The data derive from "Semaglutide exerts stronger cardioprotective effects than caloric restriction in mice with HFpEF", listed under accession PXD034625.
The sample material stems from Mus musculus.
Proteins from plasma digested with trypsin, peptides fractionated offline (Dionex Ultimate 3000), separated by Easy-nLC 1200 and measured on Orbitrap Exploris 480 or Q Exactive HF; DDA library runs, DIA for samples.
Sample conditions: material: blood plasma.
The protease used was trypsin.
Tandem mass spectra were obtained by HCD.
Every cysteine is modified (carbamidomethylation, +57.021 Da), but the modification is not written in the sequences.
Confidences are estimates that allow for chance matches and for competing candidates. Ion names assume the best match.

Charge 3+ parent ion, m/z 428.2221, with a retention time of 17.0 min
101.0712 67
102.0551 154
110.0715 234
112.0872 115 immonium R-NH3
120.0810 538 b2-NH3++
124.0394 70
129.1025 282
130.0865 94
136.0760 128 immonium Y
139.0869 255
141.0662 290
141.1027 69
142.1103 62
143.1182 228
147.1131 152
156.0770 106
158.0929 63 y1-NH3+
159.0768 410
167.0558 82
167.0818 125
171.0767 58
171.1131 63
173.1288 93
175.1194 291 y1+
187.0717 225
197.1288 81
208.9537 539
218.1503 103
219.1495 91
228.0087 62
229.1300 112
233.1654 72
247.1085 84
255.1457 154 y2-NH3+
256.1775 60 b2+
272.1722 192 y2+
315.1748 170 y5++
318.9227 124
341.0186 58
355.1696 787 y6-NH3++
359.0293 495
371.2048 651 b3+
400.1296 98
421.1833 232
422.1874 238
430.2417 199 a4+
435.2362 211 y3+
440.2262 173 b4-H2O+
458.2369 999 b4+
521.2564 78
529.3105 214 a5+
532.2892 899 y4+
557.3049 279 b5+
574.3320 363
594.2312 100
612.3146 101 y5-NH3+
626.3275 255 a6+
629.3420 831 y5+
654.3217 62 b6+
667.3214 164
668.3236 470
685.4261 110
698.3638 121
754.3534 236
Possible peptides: {"RVDSVN[Ammonia-loss]PPYPR": "probable"}
Molecular formula: C57H87N17O17
Theoretical neutral mass: 1281.6466 Da
Mass error: -1.6 ppm
Matched intensity: 51%
Bonds covered: 9 of 10
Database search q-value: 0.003
From protein: Vitronectin (Vtn, P29788)
Position in protein: 454-464
Organism: Mus musculus
Residues the ladder does not order: R1-V2